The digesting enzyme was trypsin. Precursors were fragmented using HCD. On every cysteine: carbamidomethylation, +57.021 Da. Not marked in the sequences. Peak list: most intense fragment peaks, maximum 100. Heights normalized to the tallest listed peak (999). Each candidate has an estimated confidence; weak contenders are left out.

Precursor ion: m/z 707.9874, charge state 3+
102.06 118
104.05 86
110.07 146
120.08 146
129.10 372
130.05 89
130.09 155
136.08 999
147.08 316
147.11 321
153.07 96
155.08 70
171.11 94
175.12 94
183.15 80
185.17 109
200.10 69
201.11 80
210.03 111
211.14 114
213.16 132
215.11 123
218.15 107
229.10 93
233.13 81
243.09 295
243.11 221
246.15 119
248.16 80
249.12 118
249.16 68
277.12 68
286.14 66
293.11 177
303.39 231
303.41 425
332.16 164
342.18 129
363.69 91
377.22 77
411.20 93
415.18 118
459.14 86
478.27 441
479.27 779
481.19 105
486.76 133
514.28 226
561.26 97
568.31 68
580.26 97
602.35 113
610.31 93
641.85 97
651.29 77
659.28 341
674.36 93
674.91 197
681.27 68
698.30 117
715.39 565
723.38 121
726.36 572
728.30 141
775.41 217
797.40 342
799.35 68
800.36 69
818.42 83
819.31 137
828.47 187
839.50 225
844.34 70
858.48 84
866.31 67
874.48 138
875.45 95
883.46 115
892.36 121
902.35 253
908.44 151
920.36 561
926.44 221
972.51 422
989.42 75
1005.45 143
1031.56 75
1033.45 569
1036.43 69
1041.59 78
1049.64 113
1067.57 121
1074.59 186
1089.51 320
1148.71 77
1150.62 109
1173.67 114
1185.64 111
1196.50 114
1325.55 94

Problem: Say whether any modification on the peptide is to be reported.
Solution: Yes, the peptide has cyclisation to pyroglutamate on the N-terminus.

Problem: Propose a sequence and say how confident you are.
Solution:
  (pyro)-QRFEDCTLYEAPDHMVK (0.99)

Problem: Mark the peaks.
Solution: imm(E) at 102.06, imm(M) at 104.05, imm(H) at 110.07, imm(F) at 120.08, y1-H2O at 129.10, y1-NH3 at 130.09, imm(Y) at 136.08, y1 at 147.11, y6++ at 363.69, y3 at 377.22, int(PDHM) at 481.19, y4 at 514.28, int(PDHMV) at 580.26, b5 at 659.28, y6 at 726.36, y7 at 797.40, b6 at 819.31, a7 at 892.36, b7-H2O at 902.35, y8-H2O at 908.44, b7 at 920.36, y8 at 926.44, a8 at 1005.45, b8 at 1033.45, y9 at 1089.51, b9 at 1196.50, b10 at 1325.55